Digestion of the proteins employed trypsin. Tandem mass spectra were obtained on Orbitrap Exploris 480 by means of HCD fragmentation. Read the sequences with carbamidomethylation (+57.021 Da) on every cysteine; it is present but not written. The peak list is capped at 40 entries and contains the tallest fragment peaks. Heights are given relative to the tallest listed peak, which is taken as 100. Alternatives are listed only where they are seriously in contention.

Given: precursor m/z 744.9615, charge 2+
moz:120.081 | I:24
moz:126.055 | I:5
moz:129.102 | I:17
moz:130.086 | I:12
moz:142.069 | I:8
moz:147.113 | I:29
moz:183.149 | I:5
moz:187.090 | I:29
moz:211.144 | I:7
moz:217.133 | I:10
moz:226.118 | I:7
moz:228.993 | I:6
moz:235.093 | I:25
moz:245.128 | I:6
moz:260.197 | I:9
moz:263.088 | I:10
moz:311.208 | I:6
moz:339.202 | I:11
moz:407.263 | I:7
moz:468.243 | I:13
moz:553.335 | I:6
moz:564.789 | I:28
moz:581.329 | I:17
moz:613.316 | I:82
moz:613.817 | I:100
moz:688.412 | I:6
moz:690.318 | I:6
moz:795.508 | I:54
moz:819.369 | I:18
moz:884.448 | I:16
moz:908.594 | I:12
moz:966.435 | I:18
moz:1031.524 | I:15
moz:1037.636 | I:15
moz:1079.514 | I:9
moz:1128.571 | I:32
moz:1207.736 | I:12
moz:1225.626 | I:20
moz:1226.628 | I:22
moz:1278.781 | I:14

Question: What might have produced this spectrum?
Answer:
#1 IPAGLEIPPLVLTR [0.99]

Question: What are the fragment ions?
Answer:
  183.15 a2
  211.14 b2
  226.12 PAG internal
  311.21 a4
  339.20 b4
  407.26 PPLV internal
  468.24 PAGLE internal
  553.34 a6
  581.33 b6
  688.41 y13^2
  795.51 y7
  908.59 y8
  1037.64 y9
  1207.74 y11
  1278.78 y12

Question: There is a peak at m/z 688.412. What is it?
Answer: The ion y13^2 gives the peak at m/z 688.412; it corresponds to the last 13 residues (PAGLEIPPLVLTR), charge 2+.

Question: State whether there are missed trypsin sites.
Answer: Missed cleavages: none.

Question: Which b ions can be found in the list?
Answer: b2, b4 and b6.